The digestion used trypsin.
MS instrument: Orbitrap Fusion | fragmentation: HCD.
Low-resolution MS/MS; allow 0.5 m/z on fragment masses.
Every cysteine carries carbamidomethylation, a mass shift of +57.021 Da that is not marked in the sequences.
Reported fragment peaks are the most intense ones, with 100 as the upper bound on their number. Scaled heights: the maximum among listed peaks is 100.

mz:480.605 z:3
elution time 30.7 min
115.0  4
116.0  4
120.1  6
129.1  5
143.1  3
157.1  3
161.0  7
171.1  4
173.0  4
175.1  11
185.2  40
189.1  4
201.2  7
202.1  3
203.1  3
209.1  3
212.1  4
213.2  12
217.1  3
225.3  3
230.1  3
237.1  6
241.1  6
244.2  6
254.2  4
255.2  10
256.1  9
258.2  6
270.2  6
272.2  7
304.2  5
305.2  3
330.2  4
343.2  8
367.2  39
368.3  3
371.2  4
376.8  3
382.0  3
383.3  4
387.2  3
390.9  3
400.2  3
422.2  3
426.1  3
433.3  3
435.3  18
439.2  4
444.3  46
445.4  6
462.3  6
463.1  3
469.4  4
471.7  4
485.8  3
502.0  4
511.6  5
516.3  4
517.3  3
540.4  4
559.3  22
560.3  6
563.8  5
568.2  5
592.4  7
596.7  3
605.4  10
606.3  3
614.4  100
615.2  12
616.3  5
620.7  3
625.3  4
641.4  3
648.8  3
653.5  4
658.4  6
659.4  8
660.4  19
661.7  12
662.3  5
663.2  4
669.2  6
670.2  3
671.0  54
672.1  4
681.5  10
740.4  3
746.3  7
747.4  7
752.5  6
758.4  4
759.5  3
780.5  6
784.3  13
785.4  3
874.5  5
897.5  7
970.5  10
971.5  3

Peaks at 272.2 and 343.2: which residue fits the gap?
Observed difference: 71.0. Matching residue: alanine (A). Residue mass: 71.0.

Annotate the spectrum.
* 175.1 = y1
* 272.2 = y2
* 343.2 = y3
* 444.3 = y4
* 559.3 = y5
* 660.4 = y6
* 970.5 = y9
* 563.8 = y10²⁺
* 614.4 = y11²⁺
* 671.0 = y12²⁺
* 213.2 = b2
* 681.5 = b6
* 780.5 = b7
* 255.2 = y2-NH3
* 605.4 = y11-H2O²⁺
* 185.2 = a2
* 445.4 = y4+i
* 560.3 = y5+i
* 971.5 = y9+i

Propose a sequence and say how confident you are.
VLTRPNVTDTAPR
Posterior probability: 99%

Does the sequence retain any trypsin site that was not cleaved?
No missed cleavages.